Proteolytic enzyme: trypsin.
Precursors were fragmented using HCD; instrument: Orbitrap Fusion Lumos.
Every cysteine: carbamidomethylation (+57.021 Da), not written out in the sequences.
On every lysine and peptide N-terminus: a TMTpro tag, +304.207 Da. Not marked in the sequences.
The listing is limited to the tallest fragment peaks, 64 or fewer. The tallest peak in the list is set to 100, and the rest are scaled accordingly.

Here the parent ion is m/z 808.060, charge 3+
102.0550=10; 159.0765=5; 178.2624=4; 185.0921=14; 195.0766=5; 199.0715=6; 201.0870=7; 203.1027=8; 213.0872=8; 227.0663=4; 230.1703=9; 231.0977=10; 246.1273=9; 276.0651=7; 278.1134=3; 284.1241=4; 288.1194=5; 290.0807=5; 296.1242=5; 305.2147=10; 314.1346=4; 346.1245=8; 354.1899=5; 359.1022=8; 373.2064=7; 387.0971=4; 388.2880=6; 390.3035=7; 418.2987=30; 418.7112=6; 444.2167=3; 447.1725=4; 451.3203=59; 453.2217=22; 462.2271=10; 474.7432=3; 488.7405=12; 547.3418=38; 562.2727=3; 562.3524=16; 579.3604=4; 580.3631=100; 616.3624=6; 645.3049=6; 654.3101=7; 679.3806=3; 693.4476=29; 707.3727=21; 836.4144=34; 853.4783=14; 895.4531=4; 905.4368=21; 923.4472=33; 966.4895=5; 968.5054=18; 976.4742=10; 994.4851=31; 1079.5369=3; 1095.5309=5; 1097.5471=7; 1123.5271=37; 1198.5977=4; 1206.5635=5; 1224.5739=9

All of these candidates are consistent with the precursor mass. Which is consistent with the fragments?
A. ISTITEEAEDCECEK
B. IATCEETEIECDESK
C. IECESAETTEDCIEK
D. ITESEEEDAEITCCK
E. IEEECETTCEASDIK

C

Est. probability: 99%
Peak labels: 102.06 Imm-E, 159.08 int(SA), 185.09 int(TT-H2O), 201.09 int(AE), 203.10 int(TT), 213.09 int(ET-H2O), 231.10 int(ET), 276.07 int(DC), 288.12 int(ESA), 290.08 int(EC), 305.21 tag ion, 346.12 int(TED), 390.30 a(1), 418.30 b(1), 447.17 int(TTED), 451.32 y(1), 547.34 b(2), 562.35 y(2)-H2O, 580.36 y(2), 679.38 a(3), 693.45 y(3), 707.37 b(3), 836.41 b(4), 853.48 y(4), 895.45 a(5), 905.44 b(5)-H2O, 923.45 b(5), 966.49 a(6), 968.51 y(5), 976.47 b(6)-H2O, 994.49 b(6), 1079.54 y(6)-H2O, 1095.53 a(7), 1097.55 y(6), 1123.53 b(7), 1198.60 y(7), 1206.56 b(8)-H2O, 1224.57 b(8)